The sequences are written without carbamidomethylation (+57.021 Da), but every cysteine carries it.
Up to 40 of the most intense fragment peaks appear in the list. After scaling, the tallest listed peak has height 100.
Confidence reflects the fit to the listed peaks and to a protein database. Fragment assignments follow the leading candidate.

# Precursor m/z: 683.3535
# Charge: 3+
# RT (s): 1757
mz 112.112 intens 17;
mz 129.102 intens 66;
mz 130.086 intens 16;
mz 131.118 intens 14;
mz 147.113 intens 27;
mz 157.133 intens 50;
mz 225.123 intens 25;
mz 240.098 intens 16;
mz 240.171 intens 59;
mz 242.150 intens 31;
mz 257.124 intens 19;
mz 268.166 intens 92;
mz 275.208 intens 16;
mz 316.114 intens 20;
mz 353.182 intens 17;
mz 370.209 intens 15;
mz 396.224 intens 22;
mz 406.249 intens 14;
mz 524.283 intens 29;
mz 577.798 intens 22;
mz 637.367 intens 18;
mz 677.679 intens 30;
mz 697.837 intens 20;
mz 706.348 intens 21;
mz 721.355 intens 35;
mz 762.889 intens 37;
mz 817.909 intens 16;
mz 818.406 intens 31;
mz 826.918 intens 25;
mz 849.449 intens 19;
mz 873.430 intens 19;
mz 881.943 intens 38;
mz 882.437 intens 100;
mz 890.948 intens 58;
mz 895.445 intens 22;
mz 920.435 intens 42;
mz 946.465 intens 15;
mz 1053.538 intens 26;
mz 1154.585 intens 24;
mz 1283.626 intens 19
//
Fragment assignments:
112.11: a1
129.10: y1-H2O
130.09: y1-NH3
147.11: y1
240.17: a2
242.15: QL internal
257.12: QQ internal
268.17: b2
275.21: y2
316.11: GEE internal
370.21: QQL internal
396.22: b3
406.25: y3
524.28: b4
577.80: y10^2
637.37: b5
677.68: precursor-NH3^3
697.84: y12-NH3^2
706.35: y12^2
721.36: y6
762.89: y13^2
817.91: y14-H2O^2
818.41: y14-NH3^2
826.92: y14^2
849.45: y7
881.94: y15-H2O^2
882.44: y15-NH3^2
890.95: y15^2
946.47: y16-NH3^2
1053.54: y9
1154.59: y10
1283.63: y11
Ranked matches:
- [Delta:H(2)C(2)]-LQQQLQETGFKGEEMKK (0.85)
Mods: an acetaldehyde adduct on the N-terminus | Calculated monoisotopic mass: 2047.0408 Da | Precursor mass error: -1.1 ppm | Explained intensity: 83% | Bond coverage: 12 of 16 | Observed mass: 2047.039 Da

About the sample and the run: The analysed material came from Prevotella intermedia ATCC 25611 = DSM 20706. The digest was prepared with trypsin. The mass spectrometer was Orbitrap Fusion Lumos.